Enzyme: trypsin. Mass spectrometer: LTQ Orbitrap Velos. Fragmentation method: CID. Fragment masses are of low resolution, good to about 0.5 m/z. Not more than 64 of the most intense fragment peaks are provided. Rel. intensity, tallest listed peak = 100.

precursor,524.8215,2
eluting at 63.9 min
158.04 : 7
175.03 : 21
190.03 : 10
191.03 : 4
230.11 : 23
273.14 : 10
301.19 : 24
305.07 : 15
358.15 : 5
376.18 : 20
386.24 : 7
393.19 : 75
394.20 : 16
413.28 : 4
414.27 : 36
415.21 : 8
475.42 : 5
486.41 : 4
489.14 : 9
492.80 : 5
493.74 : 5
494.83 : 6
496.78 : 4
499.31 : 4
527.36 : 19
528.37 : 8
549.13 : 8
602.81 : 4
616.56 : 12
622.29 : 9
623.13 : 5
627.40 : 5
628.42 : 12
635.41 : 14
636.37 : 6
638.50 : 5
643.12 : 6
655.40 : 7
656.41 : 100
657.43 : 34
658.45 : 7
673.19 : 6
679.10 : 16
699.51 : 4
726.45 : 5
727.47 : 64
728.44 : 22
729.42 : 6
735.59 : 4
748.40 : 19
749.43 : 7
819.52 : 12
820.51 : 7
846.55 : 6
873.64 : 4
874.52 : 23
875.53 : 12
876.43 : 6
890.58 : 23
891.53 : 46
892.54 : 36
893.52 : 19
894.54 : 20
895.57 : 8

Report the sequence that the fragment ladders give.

The precursor, m/z 524.8215 with charge state 2+, has neutral mass 1047.628 Da.

From the C-terminus, the y series, with water plus one proton (19.018) as its origin:
y1 175.03: +156.01 = R
y3 393.19: +218.16 = a gap that fits A + F, or A + M(+15.99), or M + S (order open)
y5 635.41: +242.22 = a gap that fits E + L/I, or N + Q (order open)
y6 748.40: +112.99 = L/I
Last y ion to whole peptide (MH+): 300.24 = A with the terminal +229.16

b ions read from the N-terminal end; the starting point is a proton (1.007):
b1 301.19: +300.18 = A with the terminal +229.16
b2 414.27: +113.08 = L/I
b3 527.36: +113.09 = L/I
b4 656.41: +129.05 = E
b5 727.47: +71.06 = A
b6 874.52: +147.05 = F
From the last b ion to the whole peptide (MH+, less water): 156.11 = R

The peptide [+229.1629]-ALLEAFR is the match, with a theoretical mass of 1047.628 Da. Note that the steps do not separate L from I.

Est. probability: 0.99
What each peak is: 656.41 b4; 393.19 y3; 727.47 b5; 414.27 b2; 657.43 b4 iso1; 301.19 b1; 874.52 b6; 728.44 b5 iso1; 175.03 y1; 376.18 y3-NH3; 748.40 y6; 527.36 b3; 394.20 y3 iso1; 305.07 y2-NH3; 635.41 y5; 628.42 a4; 875.53 b6 iso1; 273.14 a1; 528.37 b3 iso1; 415.21 b2 iso1; 749.43 y6 iso1; 158.04 y1-NH3; 386.24 a2; 636.37 y5 iso1; 846.55 a6; 638.50 b4-H2O; 699.51 a5; 499.31 a3